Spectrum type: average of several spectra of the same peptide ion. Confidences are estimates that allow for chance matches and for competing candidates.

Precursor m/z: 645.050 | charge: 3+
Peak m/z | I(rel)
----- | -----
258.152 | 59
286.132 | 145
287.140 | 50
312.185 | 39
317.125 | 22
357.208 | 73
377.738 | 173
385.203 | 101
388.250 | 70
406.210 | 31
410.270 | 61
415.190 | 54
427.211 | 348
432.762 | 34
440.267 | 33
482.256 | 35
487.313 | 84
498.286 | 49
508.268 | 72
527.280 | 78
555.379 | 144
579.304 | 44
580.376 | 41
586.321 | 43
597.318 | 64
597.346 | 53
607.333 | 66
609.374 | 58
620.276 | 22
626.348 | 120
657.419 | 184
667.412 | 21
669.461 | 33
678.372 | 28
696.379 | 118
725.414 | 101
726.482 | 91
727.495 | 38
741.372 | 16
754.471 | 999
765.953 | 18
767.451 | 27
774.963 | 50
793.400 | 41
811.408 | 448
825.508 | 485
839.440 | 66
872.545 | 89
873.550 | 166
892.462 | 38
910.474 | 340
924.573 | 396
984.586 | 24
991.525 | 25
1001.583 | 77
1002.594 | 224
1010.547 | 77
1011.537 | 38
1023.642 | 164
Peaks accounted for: 388.25 [y(4)] | 487.31 [y(5) +V] | 657.42 [y(7) +GL] | 754.47 [y(8) +P] | 377.74 [y(8)^2] | 825.51 [y(9) +A] | 924.57 [y(10) +V] | 1023.64 [y(11) +V] | 774.96 [y(16)^2] | 286.13 [b(3) +VAD] | 385.20 [b(4) +V] | 482.26 [b(5) +P] | 696.38 [b(7) +TL] | 811.41 [b(8) +D] | 910.47 [b(9) +V] | 765.95 [y(16)-H2O^2] | 678.37 [b(7)-H2O] | 793.40 [b(8)-H2O] | 892.46 [b(9)-H2O] | 991.53 [b(10)-H2O] | 357.21 [a(4)] | 312.19 [internal-PTL] | 427.21 [internal-PTLD] | 287.14 [b(3) iso1]
Putative peptide: VADVPTLDVVVAPGLVAVAK
Match confidence: 99%
PTMs: none
Calculated monoisotopic mass: 1932.1296 Da
Residues whose order the peaks leave open: V1-D3, T6-L7, G14-L15, A17-K20

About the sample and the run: Species of origin: Zea mays. Fragmentation | CID.